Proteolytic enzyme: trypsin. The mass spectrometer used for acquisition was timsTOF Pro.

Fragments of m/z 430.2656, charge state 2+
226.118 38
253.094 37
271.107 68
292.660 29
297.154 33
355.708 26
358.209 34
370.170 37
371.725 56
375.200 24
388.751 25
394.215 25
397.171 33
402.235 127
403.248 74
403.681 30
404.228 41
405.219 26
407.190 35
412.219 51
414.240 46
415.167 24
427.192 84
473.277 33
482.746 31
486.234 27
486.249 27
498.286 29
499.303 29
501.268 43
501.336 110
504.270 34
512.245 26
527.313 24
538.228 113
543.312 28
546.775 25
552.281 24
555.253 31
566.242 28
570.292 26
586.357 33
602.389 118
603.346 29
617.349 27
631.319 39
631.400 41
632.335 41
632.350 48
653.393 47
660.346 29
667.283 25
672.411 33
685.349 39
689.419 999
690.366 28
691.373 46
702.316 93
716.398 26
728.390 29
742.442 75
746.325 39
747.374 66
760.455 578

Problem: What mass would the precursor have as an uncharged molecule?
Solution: In daltons, 858.517, from (m/z − 1.00728) × 2.

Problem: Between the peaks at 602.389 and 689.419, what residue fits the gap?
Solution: The interval measures 87.030 and matches serine (S), residue mass 87.032.

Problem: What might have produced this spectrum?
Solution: VASTAGLLK
Assignment confidence: 0.98

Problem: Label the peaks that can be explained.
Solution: y5 (501.336) | y6 (602.389) | y7 (689.419) | y8 (760.455) | y8-H2O (742.442) | y8-H2O 2+ (371.725) | b5-H2O (412.219)

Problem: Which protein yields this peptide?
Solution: Quinolinate synthase (nadA, A0A0K2HGG7), residues 228 to 236.

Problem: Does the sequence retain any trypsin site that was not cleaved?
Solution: The peptide contains none.

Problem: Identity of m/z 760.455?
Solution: The ion observed at m/z 760.455 is y8. It represents the last 8 residues (ASTAGLLK), charge 1+.

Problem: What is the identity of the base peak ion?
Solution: The ion y7 accounts for m/z 689.419: the last 7 residues (STAGLLK), charge 1+.